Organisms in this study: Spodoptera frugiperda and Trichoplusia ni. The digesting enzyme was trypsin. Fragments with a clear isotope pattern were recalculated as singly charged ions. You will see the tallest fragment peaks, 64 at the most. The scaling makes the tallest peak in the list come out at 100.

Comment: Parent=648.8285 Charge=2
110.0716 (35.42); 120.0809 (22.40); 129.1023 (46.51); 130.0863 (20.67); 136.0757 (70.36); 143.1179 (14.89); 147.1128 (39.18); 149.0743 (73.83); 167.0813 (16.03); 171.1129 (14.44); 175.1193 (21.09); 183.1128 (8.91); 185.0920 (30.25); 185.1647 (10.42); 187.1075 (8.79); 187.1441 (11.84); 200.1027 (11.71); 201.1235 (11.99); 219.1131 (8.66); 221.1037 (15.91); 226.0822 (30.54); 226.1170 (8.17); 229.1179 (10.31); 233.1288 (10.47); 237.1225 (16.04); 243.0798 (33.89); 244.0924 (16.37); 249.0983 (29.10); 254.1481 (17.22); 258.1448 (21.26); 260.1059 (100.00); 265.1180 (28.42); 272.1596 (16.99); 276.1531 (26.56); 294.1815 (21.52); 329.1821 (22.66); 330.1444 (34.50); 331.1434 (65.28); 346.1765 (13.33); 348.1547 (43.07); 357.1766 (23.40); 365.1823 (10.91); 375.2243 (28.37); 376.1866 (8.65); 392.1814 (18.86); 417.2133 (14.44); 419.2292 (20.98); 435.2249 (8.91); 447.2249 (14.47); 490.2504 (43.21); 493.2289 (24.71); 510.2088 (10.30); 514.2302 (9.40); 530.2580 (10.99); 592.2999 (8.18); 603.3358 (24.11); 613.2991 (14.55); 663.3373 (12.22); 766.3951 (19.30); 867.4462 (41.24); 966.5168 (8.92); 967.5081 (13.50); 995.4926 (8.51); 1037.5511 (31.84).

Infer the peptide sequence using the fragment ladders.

Given a precursor m/z of 648.8285 and a charge of 2+, the neutral mass equals 1295.642 Da.

y series, reading in from the C-terminus, initial value water plus a proton (19.018):
y1 147.1128: +128.0950 = K
y2 276.1531: +129.0403 = E
y3 375.2243: +99.0712 = V
y4 490.2504: +115.0261 = D
y5 603.3358: +113.0854 = L/I
y6 766.3951: +163.0593 = Y
y7 867.4462: +101.0511 = T
y8 966.5168: +99.0706 = V
y9 1037.5511: +71.0343 = A
Step from the final y ion to the whole peptide (MH+): 259.10 = a gap that may be C(+57.02) + V, or M + Q (this step gives no order)

Here is the b series, read from the N-terminus and starting from a proton (1.007):
b2 260.1059: +259.0986 = a gap that may be C(+57.02) + V, or M + Q (this step gives no order)
b3 331.1434: +71.0375 = A

Result: [259.0986 Da]AVTYLDVEK, incomplete where a mass is shown. Leu and Ile weigh the same, so both are written L.

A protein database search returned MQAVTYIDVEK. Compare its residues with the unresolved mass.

259.0986 = MQ (calculated 259.099)
The peptide's calculated mass is 1295.643 Da.

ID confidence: firm
Identified fragments: 147.1128 is y1, 276.1531 is y2, 375.2243 is y3, 490.2504 is y4, 603.3358 is y5, 766.3951 is y6, 867.4462 is y7, 966.5168 is y8, 1037.5511 is y9, 260.1059 is b2, 331.1434 is b3, 129.1023 is y1-H2O, 130.0863 is y1-NH3, 258.1448 is y2-H2O, 243.0798 is b2-NH3, 514.2302 is b5-NH3, 254.1481 is internal AVT-H2O, 272.1596 is internal AVT, 392.1814 is internal YID, 435.2249 is internal AVTY, 493.2289 is internal TYID, 136.0757 is imm Y